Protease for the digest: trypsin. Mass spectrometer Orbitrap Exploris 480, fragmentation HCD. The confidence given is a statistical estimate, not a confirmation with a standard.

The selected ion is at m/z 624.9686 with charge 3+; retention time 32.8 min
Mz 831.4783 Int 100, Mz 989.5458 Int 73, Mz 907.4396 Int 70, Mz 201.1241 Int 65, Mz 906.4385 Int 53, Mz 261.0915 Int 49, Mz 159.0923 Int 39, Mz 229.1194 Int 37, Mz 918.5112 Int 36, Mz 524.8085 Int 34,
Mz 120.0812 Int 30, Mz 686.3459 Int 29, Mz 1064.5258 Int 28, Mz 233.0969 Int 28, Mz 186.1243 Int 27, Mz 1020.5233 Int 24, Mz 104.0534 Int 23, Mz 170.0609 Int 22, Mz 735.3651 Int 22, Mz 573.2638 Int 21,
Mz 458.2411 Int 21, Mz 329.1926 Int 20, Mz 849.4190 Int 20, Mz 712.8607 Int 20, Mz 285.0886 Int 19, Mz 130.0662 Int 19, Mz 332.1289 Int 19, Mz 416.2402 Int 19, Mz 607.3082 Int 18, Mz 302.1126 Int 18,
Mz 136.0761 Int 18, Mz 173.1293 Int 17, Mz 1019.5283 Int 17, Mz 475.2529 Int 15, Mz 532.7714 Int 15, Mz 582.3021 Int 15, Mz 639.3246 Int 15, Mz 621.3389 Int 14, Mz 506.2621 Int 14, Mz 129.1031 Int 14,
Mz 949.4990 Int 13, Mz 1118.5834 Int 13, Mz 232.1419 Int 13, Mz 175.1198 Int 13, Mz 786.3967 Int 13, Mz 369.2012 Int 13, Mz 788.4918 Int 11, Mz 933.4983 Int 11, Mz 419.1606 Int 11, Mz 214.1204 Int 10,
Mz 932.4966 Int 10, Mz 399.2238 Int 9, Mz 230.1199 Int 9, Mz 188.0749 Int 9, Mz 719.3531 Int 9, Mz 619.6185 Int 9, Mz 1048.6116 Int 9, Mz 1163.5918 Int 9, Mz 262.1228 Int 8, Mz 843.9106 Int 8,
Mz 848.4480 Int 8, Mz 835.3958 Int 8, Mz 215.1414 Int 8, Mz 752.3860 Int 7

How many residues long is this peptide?
Residue count: 15.

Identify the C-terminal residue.
Arginine (R)

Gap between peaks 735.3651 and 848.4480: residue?
The separation is 113.0829, consistent with leucine or isoleucine (L/I) at residue mass 113.0841.

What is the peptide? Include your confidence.
* WDFFNVDTIQTHHGR, 99%

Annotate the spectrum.
immonium F	120.08
immonium W	159.09
y1	175.12
y2	232.14
b2	302.11
y3	369.20
y8++	475.25
y4	506.26
y9++	532.77
y10++	582.30
y5	607.31
y11++	639.32
y12++	712.86
y6	735.37
y13++	786.40
y14-NH3++	835.40
y14++	843.91
y7	848.45
y8	949.50
y9	1064.53
y10	1163.59

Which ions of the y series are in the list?
y1, y2, y3, y4, y5, y6, y7, y8, y9, y10, y11, y12, y13 and y14.